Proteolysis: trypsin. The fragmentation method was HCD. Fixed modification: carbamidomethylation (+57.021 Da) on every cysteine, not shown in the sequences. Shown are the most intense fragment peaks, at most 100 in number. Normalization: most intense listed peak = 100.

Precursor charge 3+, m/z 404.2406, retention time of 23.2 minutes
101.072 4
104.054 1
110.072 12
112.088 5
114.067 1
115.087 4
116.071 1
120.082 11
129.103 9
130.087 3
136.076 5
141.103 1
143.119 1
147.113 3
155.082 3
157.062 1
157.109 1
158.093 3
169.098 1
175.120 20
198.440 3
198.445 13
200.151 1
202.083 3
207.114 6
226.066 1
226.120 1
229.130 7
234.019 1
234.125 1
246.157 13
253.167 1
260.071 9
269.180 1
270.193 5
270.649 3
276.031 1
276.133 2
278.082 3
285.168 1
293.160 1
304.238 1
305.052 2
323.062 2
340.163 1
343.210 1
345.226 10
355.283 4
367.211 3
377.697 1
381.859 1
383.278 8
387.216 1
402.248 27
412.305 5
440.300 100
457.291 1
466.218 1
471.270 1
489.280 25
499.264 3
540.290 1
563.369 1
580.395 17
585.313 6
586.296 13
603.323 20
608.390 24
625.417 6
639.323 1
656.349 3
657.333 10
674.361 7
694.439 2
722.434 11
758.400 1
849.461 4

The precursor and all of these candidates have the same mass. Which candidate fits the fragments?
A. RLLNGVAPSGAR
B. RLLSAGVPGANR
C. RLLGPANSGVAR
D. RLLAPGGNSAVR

RLLGPANSGVAR, labeled C. Matched b and y ions stand at 5 for A, 4 for B, 13 for C and 7 for D.

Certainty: 0.99
Fragment ions: b4 440.300, y4 402.248, y5 489.280, b6 608.390, y1 175.120, y6 603.323, a6 580.395, y6-NH3 586.296, y2 246.157, b7 722.434, y7-NH3 657.333, y3 345.226, b3 383.278, y7 674.361, y2-NH3 229.130, y6-H2O 585.313, imm(R-NH3) 112.088, a4 412.305, b2 270.193, b9-NH3 849.461, a3 355.283, y1-NH3 158.093, y7-H2O 656.349, NS internal 202.083, GP internal 155.082, a7 694.439, b2-NH3 253.167, GPAN internal 340.163, b5²⁺ 269.180, PA internal 169.098, y1-H2O 157.109, PA-CO internal 141.103, y8-NH3²⁺ 377.697, y6-H2O²⁺ 293.160, GPA internal 226.120